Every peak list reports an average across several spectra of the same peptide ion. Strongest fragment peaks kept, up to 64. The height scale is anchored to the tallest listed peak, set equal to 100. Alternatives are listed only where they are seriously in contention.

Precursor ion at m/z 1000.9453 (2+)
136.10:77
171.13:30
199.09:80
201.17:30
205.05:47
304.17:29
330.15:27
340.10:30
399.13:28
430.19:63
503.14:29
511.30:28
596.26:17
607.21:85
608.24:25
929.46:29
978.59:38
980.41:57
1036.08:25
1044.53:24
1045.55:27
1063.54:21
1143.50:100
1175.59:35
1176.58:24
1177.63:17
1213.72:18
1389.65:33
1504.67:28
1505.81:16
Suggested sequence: M[Oxidation]GYEDFVYFILSEEDK
Estimated probability: 0.90
PTMs: oxidation on M1; Molecular formula: C92H129N17O31S; Calculated mass: 1999.8761 Da; Intensity explained: 47%; Backbone bonds with an ion: 6 of 15; Stretches of unproven order: M1-G2, Y3-E4, F6-V7, F9-L11, S12-K16
Peak identities: imm Y 136.10, b2 205.05, a3 340.10, y4-NH3 503.14, y5 607.21, y5 isotope 608.24, y8 980.41, y9 1143.50, y11 1389.65, y12 1504.67, y12 isotope 1505.81

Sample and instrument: The biological source of the sample is Zea mays. Ion dissociation was performed by HCD. The fragment scans are low resolution (about ±0.5 m/z).